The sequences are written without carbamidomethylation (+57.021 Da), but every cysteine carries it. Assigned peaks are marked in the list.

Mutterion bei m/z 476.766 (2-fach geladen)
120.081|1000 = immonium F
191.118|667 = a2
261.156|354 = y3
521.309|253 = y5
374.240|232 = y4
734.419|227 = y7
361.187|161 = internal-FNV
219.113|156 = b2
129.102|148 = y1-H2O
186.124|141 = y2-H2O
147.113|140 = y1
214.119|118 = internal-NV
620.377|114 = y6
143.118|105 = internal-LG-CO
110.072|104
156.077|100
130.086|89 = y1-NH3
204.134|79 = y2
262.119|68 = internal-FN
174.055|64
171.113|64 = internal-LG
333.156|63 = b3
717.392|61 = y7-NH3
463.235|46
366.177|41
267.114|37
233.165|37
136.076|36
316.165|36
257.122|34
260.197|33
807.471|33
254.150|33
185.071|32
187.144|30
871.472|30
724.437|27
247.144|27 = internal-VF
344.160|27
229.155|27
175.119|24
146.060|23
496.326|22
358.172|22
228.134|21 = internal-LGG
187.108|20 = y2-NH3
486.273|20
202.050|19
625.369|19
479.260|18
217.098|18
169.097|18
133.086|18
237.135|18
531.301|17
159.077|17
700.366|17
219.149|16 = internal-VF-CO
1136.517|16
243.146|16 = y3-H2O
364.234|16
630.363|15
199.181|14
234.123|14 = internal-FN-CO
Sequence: AFNVFLGGK
Confidence: 0.99
Competing matches: -
Mods: none
Intensity explained: 79%
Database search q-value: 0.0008
Neutral mass: 951.517 Da
Order not fixed by the main ion series: A1-F2

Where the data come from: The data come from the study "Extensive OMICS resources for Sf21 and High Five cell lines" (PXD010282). The study covers Spodoptera frugiperda and Trichoplusia ni. For digestion, trypsin was used. Processing: isotope clusters collapsed and converted to charge 1; other peaks left as measured.